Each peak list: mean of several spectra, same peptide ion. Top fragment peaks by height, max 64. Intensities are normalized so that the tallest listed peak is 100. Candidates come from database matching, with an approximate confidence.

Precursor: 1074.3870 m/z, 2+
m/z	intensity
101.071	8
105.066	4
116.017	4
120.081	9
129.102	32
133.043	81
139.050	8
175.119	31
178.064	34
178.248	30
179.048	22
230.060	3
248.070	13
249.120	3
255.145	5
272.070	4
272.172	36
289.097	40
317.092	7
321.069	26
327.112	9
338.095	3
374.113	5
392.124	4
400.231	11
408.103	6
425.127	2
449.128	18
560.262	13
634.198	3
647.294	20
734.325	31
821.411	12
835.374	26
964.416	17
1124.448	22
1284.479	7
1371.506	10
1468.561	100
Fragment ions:
* 175.119 = y1 +R
* 272.172 = y2 +P
* 400.231 = y3 +Q
* 560.262 = y4 +C(cam)
* 647.294 = y5 +S
* 734.325 = y6 +S
* 835.374 = y7 +T
* 964.416 = y8 +E
* 1124.448 = y9 +C(cam)
* 1284.479 = y10 +C(cam)
* 1371.506 = y11 +S
* 1468.561 = y12 +P
* 392.124 = b4
* 255.145 = y2-NH3
* 374.113 = b4-H2O
* 230.060 = SC(cam)-H2O internal
* 248.070 = SC(cam) internal
* 289.097 = C(cam)Q internal
* 321.069 = C(cam)C(cam) internal
* 408.103 = SC(cam)C(cam) internal
* 449.128 = C(cam)C(cam)Q internal
* 634.198 = PSC(cam)C(cam)E internal
* 101.071 = imm(Q)
* 133.043 = imm(C(cam))
Ranked matches:
1. GSSC(cam)C(cam)QPSC(cam)C(cam)ETSSC(cam)QPR	99%
Modifications: carbamidomethylation on C4, carbamidomethylation on C5, carbamidomethylation on C9, carbamidomethylation on C10 and carbamidomethylation on C15
Chemical formula: C77H126N28O34S5
Intensity explained: 75%
Source protein: Keratin-associated protein 1-1 (KRTAP1-1, Q07627)
Residues: 21-38
Species: Homo sapiens

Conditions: Organism of origin: Homo sapiens. Acquired with HCD fragmentation.